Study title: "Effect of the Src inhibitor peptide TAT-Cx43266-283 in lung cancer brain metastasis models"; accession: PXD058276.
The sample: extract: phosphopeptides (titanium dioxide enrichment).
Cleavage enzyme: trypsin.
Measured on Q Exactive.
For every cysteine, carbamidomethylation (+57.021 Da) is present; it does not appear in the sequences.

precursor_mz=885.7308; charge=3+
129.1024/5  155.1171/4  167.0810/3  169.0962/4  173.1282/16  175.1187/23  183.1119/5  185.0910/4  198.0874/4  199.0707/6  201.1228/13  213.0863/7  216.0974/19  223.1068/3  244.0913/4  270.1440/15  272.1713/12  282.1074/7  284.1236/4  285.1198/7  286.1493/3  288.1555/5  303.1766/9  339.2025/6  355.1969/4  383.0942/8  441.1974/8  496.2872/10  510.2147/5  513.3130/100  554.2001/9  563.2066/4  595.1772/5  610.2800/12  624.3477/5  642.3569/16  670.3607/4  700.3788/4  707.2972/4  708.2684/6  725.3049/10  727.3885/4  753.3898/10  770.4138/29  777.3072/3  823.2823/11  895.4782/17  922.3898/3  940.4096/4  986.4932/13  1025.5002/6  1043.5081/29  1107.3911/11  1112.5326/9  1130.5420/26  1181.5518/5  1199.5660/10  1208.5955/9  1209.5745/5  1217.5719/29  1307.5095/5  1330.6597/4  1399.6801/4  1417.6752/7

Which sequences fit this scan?
TNS[Phospho]PDLDSQSLSLSSGTDQEPLQR, 0.99

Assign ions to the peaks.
[(173.1282, "internal SL-CO"), (175.1187, "y_1"), (183.1119, "internal SL-H2O"), (185.0910, "internal PD-CO"), (198.0874, "b_2-H2O"), (199.0707, "b_2-NH3"), (201.1228, "internal SL"), (213.0863, "internal PD"), (216.0974, "b_2"), (244.0913, "internal DQ"), (270.1440, "internal SLS-H2O"), (285.1198, "b_3-H3PO4"), (286.1493, "y_2-NH3"), (288.1555, "internal SLS"), (303.1766, "y_2"), (339.2025, "internal PLQ"), (383.0942, "b_3"), (441.1974, "internal PDLD"), (496.2872, "y_4-NH3"), (513.3130, "y_4"), (595.1772, "b_5"), (610.2800, "b_6-H3PO4"), (624.3477, "y_5-H2O"), (642.3569, "y_5"), (725.3049, "b_7-H3PO4"), (753.3898, "y_6-NH3"), (770.4138, "y_6"), (823.2823, "b_7"), (986.4932, "y_8"), (1025.5002, "y_9-H2O"), (1043.5081, "y_9"), (1107.3911, "b_10-H2O"), (1112.5326, "y_10-H2O"), (1130.5420, "y_10"), (1199.5660, "y_11-H2O"), (1217.5719, "y_11"), (1307.5095, "b_12-H2O"), (1330.6597, "y_12"), (1399.6801, "y_13-H2O"), (1417.6752, "y_13")]

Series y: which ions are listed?
y1, y2, y4, y5, y6, y8, y9, y10, y11, y12 and y13.